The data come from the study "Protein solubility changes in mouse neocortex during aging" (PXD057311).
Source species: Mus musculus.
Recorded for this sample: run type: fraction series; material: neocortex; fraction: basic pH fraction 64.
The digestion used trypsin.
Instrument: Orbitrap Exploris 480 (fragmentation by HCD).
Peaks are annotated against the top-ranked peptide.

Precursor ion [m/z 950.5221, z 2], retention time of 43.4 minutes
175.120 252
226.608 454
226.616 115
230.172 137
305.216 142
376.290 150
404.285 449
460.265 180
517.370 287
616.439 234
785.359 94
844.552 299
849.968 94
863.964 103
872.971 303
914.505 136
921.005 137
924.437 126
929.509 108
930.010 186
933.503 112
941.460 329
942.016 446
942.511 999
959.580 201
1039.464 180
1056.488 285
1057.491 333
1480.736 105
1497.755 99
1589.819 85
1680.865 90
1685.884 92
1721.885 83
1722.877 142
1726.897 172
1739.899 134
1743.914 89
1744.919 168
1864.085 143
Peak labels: [(175.12, "y1"), (305.22, "cleaved tag"), (376.29, "a1"), (404.29, "b1"), (460.27, "y3"), (517.37, "b2"), (616.44, "b3"), (844.55, "b5"), (924.44, "y7-NH3"), (941.46, "y7"), (959.58, "b6"), (1039.46, "y8-NH3"), (1056.49, "y8"), (1057.49, "y8 iso1")]
Leading candidate: [+304.2071]-VLVLDDTNHERER
Probability correct: 99%
Modified residues: a TMTpro tag on the N-terminus | Theoretical neutral mass: 1899.0135 Da | Precursor error: +8.5 ppm | Cleavages seen: 7 of 12 | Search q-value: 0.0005 | Protein: 2',3'-cyclic-nucleotide 3'-phosphodiesterase (Cnp, P16330) | Residues: 117-129 | Species: Mus musculus | Observed mass: 1899.030 Da | Stretches of unproven order: L4-D5, T7-E10, R11-E12